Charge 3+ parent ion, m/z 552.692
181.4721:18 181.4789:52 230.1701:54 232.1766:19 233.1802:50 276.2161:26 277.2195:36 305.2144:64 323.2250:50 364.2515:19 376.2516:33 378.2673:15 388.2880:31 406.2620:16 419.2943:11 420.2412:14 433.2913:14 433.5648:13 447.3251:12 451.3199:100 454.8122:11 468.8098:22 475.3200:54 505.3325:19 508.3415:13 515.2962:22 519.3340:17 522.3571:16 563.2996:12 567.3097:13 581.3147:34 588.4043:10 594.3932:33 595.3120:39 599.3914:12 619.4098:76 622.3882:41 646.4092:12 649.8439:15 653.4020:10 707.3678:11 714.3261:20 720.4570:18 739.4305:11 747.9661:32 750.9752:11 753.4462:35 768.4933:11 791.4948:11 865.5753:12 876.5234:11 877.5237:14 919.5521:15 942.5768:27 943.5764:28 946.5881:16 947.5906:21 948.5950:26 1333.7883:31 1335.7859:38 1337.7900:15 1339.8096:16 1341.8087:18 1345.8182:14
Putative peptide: (+304.21)-K(+304.21)GAATPAK(+304.21) [near certain]
Mods: a TMTpro tag on the N-terminus, a TMTpro tag on K1 and a TMTpro tag on K8; Protein: Nucleolin (Ncl, P09405); Position in protein: 125-132; Precursor neutral mass: 1655.054 Da; Order not fixed by the main ion series: G2-A3
Marked peaks: 305.2144 is intact tag, 433.2913 is b3^2+, 451.3199 is y1, 468.8098 is b4^2+, 505.3325 is y2-NH3, 519.3340 is b5^2+, 522.3571 is y2, 619.4098 is y3, 720.4570 is y4, 791.4948 is y5, 865.5753 is b3, 919.5521 is y7

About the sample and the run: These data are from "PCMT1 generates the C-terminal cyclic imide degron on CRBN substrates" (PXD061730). Species listed for the study: Homo sapiens and Mus musculus. Recorded for this sample: run type: fraction series; material: hippocampus; tmt channels: wild type and Crbn knockout mice (4 each); fraction: 4. Digestion was done with trypsin. The spectra come from Orbitrap Eclipse, and fragmentation was by HCD.